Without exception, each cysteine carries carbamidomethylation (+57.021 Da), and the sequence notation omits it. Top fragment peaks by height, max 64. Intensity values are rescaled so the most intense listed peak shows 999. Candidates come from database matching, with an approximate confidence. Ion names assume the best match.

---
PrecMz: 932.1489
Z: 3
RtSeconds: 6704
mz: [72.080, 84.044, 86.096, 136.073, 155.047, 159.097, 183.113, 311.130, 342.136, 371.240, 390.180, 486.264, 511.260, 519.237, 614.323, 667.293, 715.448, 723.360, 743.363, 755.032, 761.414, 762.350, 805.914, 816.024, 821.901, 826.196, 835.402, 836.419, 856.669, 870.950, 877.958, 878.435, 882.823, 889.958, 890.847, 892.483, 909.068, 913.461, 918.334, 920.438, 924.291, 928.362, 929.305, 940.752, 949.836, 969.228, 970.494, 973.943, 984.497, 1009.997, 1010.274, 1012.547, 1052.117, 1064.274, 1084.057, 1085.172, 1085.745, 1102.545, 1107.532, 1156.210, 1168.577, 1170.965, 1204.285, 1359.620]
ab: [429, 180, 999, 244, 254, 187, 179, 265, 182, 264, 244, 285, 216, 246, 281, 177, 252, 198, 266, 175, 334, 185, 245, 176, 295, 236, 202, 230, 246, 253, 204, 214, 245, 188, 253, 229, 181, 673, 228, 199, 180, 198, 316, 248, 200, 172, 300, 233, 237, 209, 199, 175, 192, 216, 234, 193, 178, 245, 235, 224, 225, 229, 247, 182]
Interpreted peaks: {"y3": 371.240, "y4": 486.264, "y6": 614.323, "y7": 743.363, "y9": 913.461, "y10": 1012.547, "internal IHPY": 511.260, "imm. V": 72.080, "imm. E-H2O": 84.044, "imm. L/I": 86.096, "imm. Y": 136.073}
Candidate peptides:
- IAGIGLIHPYFWGEDLVGLEAGDPVR (uncertain, 60%)
Measured neutral mass: 2793.425 Da

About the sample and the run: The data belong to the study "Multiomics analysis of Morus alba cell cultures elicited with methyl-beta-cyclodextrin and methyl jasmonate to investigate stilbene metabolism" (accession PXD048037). Sample origin: Morus alba. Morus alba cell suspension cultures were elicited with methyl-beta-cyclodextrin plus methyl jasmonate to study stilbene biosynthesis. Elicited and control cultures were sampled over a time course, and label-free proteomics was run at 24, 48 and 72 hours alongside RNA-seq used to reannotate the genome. Experimental condition: material: suspension culture cells; extract: total protein, phenol extraction, tryptic digest. The proteins underwent trypsin digestion. Measured on 6550 iFunnel Q-TOF LC/MS (CID).